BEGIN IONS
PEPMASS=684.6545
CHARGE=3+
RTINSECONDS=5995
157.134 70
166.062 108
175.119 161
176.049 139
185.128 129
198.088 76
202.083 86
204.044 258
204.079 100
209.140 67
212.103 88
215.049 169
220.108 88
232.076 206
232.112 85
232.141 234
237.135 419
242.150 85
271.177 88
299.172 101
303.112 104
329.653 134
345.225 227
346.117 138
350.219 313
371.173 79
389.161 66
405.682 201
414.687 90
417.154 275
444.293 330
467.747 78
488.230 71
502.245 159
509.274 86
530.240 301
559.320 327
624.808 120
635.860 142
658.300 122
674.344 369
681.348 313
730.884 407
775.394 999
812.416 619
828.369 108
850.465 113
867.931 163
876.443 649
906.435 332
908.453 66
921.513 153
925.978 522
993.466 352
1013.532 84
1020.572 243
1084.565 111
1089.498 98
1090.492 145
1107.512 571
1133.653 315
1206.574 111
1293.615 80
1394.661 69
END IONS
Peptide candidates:
  AC(+57.02)GGAIQTSVNSMTDDVLGR: confident
Share of listed intensity explained: 49%
Peak annotations: int AI-CO at 157.13, y_1+ at 175.12, int AI at 185.13, int NS at 202.08, a_2+ at 204.08, b_2+ at 232.08, y_2+ at 232.14, int IQ at 242.15, int GGAI at 299.17, y_3+ at 345.23, b_4+ at 346.12, a_5+ at 389.16, b_5+ at 417.15, y_4+ at 444.29, y_9-H2O++ at 488.23, a_6+ at 502.25, b_6+ at 530.24, y_5+ at 559.32, b_7+ at 658.30, y_6+ at 674.34, y_7+ at 775.39, b_9-H2O+ at 828.37, y_8+ at 906.44, y_9+ at 993.47, y_10-H2O+ at 1089.50, y_10-NH3+ at 1090.49, y_10+ at 1107.51, y_11+ at 1206.57, y_12+ at 1293.62, y_13+ at 1394.66

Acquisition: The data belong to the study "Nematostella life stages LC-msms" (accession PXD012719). The sample derives from Nematostella vectensis. enzyme=trypsin. Acquisition details: instrument Q Exactive, fragmentation HCD.